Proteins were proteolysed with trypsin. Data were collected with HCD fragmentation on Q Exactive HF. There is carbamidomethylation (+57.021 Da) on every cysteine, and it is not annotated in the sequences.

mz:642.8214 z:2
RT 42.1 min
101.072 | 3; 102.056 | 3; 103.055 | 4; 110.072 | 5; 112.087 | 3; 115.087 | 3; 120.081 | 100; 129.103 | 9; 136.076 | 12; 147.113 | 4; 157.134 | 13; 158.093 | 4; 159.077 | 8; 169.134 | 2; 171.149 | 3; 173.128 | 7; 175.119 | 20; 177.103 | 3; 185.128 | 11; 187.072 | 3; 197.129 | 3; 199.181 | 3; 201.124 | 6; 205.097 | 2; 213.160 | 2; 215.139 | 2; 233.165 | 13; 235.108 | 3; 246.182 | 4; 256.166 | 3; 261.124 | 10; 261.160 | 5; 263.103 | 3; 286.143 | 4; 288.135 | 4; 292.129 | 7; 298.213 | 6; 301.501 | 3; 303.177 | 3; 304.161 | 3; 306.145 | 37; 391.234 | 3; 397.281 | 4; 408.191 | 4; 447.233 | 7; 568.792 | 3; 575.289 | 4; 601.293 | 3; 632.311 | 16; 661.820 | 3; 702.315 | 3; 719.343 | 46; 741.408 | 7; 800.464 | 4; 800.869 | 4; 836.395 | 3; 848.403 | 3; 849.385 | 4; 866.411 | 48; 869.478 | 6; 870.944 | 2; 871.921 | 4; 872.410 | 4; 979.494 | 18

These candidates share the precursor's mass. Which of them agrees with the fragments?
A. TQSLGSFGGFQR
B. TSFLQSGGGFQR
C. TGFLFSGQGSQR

Candidate C.

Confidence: 99%
Interpreted peaks: 101.072 is imm(Q); 112.087 is imm(R-17); 120.081 is imm(F); 158.093 is y(1)-17; 159.077 is b(2); 175.119 is y(1); 177.103 is GF-28 internal; 205.097 is GF internal; 233.165 is FL-28 internal; 235.108 is FS internal; 261.160 is FL internal; 288.135 is b(3)-18; 292.129 is FSG internal; 303.177 is y(2); 306.145 is b(3); 447.233 is y(4); 575.289 is y(5); 632.311 is y(6); 702.315 is y(7)-17; 719.343 is y(7); 848.403 is y(8)-18; 849.385 is y(8)-17; 866.411 is y(8); 979.494 is y(9)